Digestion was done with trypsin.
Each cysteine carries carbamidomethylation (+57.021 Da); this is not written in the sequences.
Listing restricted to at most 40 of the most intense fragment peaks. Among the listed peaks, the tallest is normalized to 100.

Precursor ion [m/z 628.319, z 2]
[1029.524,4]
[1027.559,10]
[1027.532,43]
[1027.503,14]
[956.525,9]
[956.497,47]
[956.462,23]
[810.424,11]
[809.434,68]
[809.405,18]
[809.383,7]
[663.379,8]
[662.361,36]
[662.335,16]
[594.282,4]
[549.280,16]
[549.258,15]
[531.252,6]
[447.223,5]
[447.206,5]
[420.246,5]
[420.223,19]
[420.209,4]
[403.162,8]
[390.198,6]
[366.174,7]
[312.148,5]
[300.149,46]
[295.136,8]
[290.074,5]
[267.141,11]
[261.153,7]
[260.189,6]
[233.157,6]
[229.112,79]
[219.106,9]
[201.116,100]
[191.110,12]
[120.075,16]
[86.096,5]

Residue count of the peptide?
10 amino acid residues.

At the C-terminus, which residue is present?
Lysine (K)

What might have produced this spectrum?
  DLAFFLECLK	99%

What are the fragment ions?
* 86.096 = imm. L/I
* 420.223 = y3
* 447.223 = b4
* 531.252 = y4-H2O
* 549.280 = y4
* 594.282 = b5
* 662.361 = y5
* 809.434 = y6
* 956.497 = y7
* 1027.532 = y8

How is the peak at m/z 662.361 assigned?
Ion: y5. m/z: 662.361. Corresponds to the last 5 residues (LECLK), charge 1+.

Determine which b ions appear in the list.
b4 and b5.